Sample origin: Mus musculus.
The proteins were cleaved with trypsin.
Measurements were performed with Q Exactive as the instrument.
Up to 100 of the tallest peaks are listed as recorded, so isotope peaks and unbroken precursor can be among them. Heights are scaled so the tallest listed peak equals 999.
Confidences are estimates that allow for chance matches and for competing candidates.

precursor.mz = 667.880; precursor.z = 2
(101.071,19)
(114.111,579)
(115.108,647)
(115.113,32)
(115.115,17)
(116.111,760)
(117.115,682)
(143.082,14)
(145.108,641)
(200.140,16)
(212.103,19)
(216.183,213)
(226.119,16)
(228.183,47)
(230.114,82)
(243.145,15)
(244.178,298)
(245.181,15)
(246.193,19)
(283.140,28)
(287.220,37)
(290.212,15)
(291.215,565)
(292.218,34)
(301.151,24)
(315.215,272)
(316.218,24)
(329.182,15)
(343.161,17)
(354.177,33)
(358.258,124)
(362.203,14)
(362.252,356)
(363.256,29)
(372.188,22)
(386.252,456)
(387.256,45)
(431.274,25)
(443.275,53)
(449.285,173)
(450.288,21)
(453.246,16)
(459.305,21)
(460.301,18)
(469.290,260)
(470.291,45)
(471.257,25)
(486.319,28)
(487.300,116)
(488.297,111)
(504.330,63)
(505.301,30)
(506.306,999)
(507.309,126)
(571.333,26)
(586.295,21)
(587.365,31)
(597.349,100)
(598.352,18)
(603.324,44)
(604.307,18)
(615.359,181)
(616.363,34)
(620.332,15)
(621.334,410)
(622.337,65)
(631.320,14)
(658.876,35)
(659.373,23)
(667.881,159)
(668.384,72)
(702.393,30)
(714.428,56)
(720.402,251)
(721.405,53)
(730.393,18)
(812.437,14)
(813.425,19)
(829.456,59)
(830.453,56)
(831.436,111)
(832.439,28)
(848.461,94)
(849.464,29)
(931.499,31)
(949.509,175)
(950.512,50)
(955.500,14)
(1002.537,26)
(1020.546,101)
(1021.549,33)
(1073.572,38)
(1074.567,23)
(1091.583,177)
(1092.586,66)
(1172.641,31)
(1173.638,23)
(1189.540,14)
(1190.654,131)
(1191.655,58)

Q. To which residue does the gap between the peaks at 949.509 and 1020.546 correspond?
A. Observed 71.037, residue mass 71.037, matched to alanine (A).

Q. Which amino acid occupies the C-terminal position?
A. Lysine, K.

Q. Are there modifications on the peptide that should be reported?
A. Yes. Mods: an iTRAQ 4-plex tag on the N-terminus and an iTRAQ 4-plex tag on K11.

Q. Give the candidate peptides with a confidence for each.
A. (itraq4)-VAATQVDGSAK(itraq4)
Match confidence: 0.99

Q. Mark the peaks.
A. Imm-Q = 101.071, reporter ion = 114.111, reporter ion = 115.108, reporter ion = 115.113, reporter ion = 115.115, reporter ion = 116.111, reporter ion = 117.115, int. AA = 143.082, whole tag = 145.108, int. TQ-H2O = 212.103, a1 = 216.183, int. TQ = 230.114, b1 = 244.178, b1 isotope = 245.181, int. ATQ-H2O = 283.140, a2 = 287.220, y1 = 291.215, y1 isotope = 292.218, int. ATQ = 301.151, b2 = 315.215, b2 isotope = 316.218, int. TQV = 329.182, int. QVD = 343.161, a3 = 358.258, y2 = 362.252, y2 isotope = 363.256, int. AATQ = 372.188, b3 = 386.252, b3 isotope = 387.256, y3-H2O = 431.274, y3 = 449.285, y3 isotope = 450.288, a4 = 459.305, b4-H2O = 469.290, b4-H2O isotope = 470.291, b4 = 487.300, y4-H2O = 488.297, y4 = 506.306, y4 isotope = 507.309, a5 = 587.365, b5-H2O = 597.349, b5-H2O isotope = 598.352, y5-H2O = 603.324, y5-NH3 = 604.307, b5 = 615.359, b5 isotope = 616.363, y5 = 621.334, y5 isotope = 622.337, precursor-H2O 2+ = 658.876, precursor-H2O 2+ isotope = 659.373, precursor 2+ = 667.881, precursor 2+ isotope = 668.384, y6-H2O = 702.393, b6 = 714.428, y6 = 720.402, y6 isotope = 721.405, b7 = 829.456, b7 isotope = 830.453, y7-NH3 = 831.436, y7-NH3 isotope = 832.439, y7 = 848.461, y7 isotope = 849.464, y8-H2O = 931.499, y8 = 949.509, y8 isotope = 950.512, b9-H2O = 955.500, y9-H2O = 1002.537, y9 = 1020.546, y9 isotope = 1021.549, y10-H2O = 1073.572, y10-H2O isotope = 1074.567, y10 = 1091.583, y10 isotope = 1092.586